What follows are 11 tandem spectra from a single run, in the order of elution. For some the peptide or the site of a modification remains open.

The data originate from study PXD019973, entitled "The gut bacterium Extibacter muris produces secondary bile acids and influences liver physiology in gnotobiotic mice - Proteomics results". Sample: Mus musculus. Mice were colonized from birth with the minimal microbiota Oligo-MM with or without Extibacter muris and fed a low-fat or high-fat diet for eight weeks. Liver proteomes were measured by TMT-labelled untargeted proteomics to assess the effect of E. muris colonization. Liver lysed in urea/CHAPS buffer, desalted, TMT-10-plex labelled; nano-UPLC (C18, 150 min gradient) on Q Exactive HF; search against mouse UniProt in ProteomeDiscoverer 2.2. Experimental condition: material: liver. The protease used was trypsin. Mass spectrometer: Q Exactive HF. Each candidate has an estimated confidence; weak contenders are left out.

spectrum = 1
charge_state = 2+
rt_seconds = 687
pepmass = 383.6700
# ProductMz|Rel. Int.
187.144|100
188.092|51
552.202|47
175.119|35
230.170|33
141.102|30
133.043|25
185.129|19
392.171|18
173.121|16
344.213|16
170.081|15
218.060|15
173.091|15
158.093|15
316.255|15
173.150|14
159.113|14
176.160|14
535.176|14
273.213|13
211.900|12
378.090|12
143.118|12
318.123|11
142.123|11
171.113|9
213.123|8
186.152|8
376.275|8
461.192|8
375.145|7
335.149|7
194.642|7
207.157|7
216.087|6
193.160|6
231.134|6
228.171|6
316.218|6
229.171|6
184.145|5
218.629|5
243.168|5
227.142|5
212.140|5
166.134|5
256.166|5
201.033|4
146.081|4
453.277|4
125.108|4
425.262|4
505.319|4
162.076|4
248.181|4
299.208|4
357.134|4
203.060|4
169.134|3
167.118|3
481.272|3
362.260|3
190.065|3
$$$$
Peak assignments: nothing assigned
Leading candidate: not identified

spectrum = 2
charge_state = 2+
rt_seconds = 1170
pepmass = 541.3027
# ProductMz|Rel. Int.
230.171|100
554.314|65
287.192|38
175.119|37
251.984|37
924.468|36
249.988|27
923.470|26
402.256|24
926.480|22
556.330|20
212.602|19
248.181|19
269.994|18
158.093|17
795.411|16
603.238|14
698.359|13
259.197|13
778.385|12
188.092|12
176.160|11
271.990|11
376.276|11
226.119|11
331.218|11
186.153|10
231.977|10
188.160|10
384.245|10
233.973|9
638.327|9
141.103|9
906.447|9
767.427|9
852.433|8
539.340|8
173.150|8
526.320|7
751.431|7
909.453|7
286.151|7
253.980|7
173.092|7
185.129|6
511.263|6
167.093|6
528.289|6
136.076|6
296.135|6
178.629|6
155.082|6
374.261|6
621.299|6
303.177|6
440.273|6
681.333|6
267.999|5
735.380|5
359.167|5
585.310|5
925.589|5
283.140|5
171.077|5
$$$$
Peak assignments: nothing assigned
Leading candidate: unidentified

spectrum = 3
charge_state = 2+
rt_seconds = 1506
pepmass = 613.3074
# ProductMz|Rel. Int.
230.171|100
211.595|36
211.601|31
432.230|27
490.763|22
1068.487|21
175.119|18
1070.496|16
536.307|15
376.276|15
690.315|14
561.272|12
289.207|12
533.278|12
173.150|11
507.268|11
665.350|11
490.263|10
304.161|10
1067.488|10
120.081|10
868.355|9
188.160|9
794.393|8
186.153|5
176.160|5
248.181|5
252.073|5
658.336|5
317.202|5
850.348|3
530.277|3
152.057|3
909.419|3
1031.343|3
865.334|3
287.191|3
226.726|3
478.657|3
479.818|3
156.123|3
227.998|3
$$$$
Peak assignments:
ion	m/z
intact tag	230.171
b1	287.191
y1	376.276
y2	536.307
b4	561.272
y3	665.350
b5	690.315
b6	850.348
Leading candidate: [TMT6plex]-GC[Carbamidomethyl]GGEC[Carbamidomethyl]K[TMT6plex] (unlikely)

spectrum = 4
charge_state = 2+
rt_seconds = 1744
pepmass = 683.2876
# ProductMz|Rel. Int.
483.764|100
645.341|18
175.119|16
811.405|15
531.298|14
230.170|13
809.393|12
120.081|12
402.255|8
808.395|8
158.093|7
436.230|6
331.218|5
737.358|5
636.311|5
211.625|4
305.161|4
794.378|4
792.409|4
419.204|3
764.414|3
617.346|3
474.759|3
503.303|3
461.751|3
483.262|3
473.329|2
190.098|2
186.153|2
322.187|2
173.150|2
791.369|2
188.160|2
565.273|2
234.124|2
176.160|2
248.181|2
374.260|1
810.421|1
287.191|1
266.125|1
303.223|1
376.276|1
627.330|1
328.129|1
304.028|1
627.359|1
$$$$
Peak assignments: nothing assigned
Leading candidate: no reliable match

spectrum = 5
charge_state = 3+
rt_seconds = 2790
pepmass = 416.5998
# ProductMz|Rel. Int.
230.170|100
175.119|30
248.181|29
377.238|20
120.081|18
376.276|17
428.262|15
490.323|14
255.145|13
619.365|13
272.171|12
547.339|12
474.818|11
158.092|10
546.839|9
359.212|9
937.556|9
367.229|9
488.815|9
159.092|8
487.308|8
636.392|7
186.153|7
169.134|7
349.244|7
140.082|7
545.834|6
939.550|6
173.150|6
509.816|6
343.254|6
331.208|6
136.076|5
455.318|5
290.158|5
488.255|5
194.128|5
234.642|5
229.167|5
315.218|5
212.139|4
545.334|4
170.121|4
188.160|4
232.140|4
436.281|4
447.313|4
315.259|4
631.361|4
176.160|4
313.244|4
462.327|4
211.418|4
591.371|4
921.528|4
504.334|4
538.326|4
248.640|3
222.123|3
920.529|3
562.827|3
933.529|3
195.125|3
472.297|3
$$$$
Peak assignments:
ion	m/z
F immonium	120.081
intact tag	230.170
y4 2+	331.208
a1	349.244
y1	376.276
b1	377.238
y2	447.313
a2	462.327
b2	490.323
Leading candidate: [TMT6plex]-FLPVDAK[TMT6plex] (possible)

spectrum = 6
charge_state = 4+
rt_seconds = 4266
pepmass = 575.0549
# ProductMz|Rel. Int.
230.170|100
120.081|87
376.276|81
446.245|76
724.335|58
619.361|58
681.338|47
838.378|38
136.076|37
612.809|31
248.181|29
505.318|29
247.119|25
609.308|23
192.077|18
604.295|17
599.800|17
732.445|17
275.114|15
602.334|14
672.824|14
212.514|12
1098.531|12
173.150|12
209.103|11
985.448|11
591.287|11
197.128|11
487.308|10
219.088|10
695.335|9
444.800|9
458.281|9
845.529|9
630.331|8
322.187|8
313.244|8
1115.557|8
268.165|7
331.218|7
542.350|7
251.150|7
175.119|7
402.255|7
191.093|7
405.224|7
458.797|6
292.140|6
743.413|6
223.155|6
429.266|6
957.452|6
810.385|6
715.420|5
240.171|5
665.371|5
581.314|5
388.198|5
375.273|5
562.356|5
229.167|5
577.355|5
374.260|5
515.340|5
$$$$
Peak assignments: nothing assigned
Leading candidate: not identified

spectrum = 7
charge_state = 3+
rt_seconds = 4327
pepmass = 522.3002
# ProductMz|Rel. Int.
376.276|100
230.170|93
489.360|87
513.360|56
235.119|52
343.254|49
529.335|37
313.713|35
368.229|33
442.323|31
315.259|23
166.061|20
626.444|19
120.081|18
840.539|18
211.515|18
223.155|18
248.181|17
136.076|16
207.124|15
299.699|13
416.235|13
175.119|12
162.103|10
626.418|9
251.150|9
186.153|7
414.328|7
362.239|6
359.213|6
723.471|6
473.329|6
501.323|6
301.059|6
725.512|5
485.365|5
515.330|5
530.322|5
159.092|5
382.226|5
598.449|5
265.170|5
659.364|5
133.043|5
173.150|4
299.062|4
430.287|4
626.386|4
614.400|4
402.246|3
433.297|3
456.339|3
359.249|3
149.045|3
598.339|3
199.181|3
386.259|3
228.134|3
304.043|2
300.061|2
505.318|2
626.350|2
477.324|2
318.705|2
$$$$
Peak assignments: nothing assigned
Leading candidate: unidentified

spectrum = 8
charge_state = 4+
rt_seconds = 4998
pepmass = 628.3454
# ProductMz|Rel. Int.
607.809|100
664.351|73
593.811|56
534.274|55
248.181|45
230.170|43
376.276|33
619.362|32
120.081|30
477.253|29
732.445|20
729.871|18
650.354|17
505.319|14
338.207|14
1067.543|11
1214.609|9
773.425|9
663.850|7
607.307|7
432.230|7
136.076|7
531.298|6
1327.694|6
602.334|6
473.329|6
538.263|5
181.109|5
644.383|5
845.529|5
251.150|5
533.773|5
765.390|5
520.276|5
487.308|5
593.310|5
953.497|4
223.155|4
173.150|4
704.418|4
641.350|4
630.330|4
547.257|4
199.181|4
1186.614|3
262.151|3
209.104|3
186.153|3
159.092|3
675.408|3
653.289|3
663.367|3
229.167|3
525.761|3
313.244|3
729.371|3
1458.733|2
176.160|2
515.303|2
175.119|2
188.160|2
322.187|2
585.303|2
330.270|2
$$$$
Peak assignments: nothing assigned
Leading candidate: not identified

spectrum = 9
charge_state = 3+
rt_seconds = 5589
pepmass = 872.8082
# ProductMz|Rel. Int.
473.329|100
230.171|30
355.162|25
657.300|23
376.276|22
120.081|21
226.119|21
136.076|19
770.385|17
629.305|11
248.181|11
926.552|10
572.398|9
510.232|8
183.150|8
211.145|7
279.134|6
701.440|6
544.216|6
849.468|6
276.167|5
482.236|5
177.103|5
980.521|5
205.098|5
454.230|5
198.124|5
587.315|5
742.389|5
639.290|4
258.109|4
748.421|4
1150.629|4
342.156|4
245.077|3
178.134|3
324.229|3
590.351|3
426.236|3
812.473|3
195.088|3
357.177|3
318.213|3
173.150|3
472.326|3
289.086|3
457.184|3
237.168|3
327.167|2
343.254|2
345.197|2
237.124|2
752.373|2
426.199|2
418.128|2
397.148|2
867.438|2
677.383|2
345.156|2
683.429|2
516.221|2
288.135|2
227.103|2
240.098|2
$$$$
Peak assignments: nothing assigned
Leading candidate: no reliable match

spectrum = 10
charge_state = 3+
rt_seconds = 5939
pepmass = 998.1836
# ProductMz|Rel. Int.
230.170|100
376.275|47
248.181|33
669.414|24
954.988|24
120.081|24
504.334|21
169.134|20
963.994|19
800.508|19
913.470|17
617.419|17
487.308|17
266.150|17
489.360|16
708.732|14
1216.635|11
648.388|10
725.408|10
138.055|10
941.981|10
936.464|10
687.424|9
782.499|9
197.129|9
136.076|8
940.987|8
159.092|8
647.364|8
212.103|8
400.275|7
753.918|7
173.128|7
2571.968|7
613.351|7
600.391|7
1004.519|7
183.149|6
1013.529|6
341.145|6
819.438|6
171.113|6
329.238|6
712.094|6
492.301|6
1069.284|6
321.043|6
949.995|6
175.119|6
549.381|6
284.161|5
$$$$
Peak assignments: nothing assigned
Leading candidate: no peptide assigned

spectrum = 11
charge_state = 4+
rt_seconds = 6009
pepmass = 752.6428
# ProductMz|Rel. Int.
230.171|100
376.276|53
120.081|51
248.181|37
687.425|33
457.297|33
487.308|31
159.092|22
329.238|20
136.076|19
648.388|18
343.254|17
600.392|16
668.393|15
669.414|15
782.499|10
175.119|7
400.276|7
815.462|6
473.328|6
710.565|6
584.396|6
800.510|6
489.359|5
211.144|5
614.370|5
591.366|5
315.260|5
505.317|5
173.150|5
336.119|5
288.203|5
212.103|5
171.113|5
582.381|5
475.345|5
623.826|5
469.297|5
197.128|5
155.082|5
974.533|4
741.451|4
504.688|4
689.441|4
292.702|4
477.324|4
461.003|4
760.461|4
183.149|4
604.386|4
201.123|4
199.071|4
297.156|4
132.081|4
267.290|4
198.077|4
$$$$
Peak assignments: nothing assigned
Leading candidate: none found